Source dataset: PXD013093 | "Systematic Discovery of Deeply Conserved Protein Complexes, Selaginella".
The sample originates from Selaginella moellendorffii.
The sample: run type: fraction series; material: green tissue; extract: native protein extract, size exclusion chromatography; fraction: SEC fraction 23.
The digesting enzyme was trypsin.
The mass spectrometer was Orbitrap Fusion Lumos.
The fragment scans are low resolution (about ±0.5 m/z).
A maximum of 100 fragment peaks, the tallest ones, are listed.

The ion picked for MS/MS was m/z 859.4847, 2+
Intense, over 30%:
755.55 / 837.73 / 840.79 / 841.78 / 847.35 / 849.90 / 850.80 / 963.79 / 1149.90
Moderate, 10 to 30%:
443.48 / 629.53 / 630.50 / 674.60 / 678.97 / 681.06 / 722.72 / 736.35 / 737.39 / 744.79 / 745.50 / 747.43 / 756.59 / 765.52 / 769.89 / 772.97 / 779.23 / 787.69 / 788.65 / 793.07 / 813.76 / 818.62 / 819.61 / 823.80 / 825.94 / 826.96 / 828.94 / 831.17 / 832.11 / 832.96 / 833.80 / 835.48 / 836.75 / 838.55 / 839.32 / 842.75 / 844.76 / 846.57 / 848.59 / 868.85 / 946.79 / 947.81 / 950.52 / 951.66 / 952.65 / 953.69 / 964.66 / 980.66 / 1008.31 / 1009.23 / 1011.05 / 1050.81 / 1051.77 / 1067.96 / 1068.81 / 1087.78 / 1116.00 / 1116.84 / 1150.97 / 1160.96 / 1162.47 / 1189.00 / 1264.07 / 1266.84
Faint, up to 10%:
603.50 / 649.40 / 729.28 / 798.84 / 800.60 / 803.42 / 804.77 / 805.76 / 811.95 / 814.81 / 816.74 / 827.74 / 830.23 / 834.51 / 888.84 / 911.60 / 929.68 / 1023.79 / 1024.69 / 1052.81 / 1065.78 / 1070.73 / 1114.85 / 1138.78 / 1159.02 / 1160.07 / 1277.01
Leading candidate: LNVQNPALLPSQPAQK (confidence 0.99)
PTMs: none
Molecular formula: C76H128N22O23
Theoretical neutral mass: 1716.9523 Da
Precursor mass error: +1.5 ppm
Matched intensity: 20%
Order taken from the database: L1-Q4, P6-L8, P10-Q12, P13-K16
Annotation: 755.55 -> y7; 850.80 -> prec-18^2+; 1149.90 -> y11; 963.79 -> b9; 756.59 -> y7 M+1; 868.85 -> y8; 964.66 -> b9 M+1; 1150.97 -> y11 M+1; 443.48 -> y4; 1264.07 -> y12